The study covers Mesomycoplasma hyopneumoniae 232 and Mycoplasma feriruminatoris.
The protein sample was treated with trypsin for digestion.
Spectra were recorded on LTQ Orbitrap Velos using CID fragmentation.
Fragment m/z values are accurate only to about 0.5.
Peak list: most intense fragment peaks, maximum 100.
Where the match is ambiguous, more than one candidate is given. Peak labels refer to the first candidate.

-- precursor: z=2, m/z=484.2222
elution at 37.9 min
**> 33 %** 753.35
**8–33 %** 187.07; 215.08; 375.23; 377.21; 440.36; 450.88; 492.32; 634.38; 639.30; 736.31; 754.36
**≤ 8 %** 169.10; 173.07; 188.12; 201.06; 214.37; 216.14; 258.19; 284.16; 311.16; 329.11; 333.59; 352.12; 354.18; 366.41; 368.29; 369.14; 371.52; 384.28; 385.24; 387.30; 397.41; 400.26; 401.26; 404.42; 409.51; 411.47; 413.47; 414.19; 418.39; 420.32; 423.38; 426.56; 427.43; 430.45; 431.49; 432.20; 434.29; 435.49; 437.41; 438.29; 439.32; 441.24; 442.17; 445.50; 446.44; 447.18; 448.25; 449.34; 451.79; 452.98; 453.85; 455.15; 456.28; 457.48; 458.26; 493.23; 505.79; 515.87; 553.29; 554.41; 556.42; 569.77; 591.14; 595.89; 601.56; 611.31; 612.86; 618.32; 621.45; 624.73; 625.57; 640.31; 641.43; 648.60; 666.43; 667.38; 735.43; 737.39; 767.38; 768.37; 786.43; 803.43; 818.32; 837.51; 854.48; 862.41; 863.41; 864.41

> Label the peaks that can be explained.
y3 +TEK 377.21; y4 +D 492.32; y5 +F 639.30; y6 +N 753.35; b2 +DV 215.08; b3 +N 329.11; y6-NH3 736.31; b3-H2O 311.16; a2 187.07; a4 448.25; y4+i 493.23; y5+i 640.31; y6-NH3+i 737.39; y6+i 754.36

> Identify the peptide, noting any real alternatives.
#1 DVNFDTEK - 98%

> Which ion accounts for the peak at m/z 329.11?
m/z 329.11 represents b3, namely the first 3 residues (DVN), charge 1+.

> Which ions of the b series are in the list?
b2 and b3.